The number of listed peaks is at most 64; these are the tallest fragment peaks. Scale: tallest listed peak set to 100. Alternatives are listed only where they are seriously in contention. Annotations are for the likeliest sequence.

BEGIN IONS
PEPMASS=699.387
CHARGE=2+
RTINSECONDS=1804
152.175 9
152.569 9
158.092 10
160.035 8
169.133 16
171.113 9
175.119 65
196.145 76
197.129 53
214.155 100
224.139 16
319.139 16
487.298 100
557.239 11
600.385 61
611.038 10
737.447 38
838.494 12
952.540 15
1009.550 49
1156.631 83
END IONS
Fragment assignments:
ion	m/z
y1	175.12
y5	487.30
y6	600.39
y7	737.45
y8	838.49
y9	952.54
y10	1009.55
y11	1156.63
y1-NH3	158.09
b2-H2O	224.14
a2	214.16
IG internal	171.11
FGN internal	319.14
Candidate: QIFGNTHIGAALR
Match confidence: very high
Modified residues: none; Calculated monoisotopic mass: 1396.7575 Da; Matched intensity: 75%; Backbone bonds with an ion: 8 of 12; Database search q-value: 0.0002; Organism: Homo sapiens; Precursor neutral mass: 1396.759 Da; Residues the ladder does not order: Q1-I2, G9-L12

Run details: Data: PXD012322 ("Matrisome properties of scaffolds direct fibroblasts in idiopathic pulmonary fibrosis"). Organism(s): Homo sapiens. Lyophilized scaffold slices homogenized in 8 M urea, reduced, alkylated, trypsin digested, desalted on C18 or SOLA-SPE; 1 µg peptides on 25 cm EASY-spray column, EASY-nLC 1000, 60 min gradient, Q Exactive Plus top-15 DDA. Experimental condition: clinical group: healthy. Digest: trypsin. For these spectra the fragmentation method was HCD.